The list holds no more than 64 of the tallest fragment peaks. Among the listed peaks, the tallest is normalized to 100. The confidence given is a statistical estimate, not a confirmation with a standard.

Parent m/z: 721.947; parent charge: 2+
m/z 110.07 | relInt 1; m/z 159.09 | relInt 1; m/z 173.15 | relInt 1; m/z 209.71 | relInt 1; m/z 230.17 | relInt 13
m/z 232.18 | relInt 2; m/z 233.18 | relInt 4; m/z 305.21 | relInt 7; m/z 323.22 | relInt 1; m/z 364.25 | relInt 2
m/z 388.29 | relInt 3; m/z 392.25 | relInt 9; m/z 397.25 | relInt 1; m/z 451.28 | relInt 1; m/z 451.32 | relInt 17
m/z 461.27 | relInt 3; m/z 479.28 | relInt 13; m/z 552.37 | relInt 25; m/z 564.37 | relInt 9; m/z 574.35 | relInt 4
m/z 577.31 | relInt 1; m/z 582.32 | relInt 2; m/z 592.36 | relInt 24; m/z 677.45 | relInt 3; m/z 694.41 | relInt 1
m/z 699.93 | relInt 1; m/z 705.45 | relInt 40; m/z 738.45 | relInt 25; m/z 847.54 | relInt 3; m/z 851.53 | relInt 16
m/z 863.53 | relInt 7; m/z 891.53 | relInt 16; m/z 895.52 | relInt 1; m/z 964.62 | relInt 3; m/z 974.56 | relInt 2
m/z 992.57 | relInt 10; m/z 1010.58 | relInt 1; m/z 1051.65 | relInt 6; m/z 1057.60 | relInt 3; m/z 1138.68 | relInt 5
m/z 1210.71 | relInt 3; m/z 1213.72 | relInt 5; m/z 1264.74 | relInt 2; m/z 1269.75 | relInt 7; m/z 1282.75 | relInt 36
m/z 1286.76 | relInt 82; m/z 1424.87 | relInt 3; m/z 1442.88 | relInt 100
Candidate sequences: {"[TMTpro]-SSILWTK[TMTpro]": 0.99}
Chemical formula: C55[13C]14H113N11[15N]4O17; Theoretical neutral mass: 1441.8790 Da; Intensity explained: 65%; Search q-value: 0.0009; Protein match: Titin (TTN, A0A9F5I8Y1); Residues: 24922-24928; Organism: Python bivittatus; Neutral mass: 1441.879 Da
Peak labels:
451.32	y1
552.37	y2
738.45	y3
851.53	y4
964.62	y5
1051.65	y6
392.25	b1
479.28	b2
592.36	b3
705.45	b4
891.53	b5
992.57	b6
461.27	b2-H2O
574.35	b3-H2O
974.56	b6-H2O
364.25	a1
451.28	a2
564.37	a3
677.45	a4
863.53	a5
1442.88	prec
159.09	W immonium
305.21	tag ion

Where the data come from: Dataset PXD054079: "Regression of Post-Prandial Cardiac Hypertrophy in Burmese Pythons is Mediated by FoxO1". Organism(s): Python bivittatus. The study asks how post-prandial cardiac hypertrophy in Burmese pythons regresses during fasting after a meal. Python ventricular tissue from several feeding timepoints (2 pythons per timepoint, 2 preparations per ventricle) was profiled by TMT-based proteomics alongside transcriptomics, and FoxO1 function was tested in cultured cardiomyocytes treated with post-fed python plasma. Digestion: trypsin. Analysis was carried out on Q Exactive HF-X. Where isotope peaks gave a fragment's charge, it was converted to its singly charged m/z.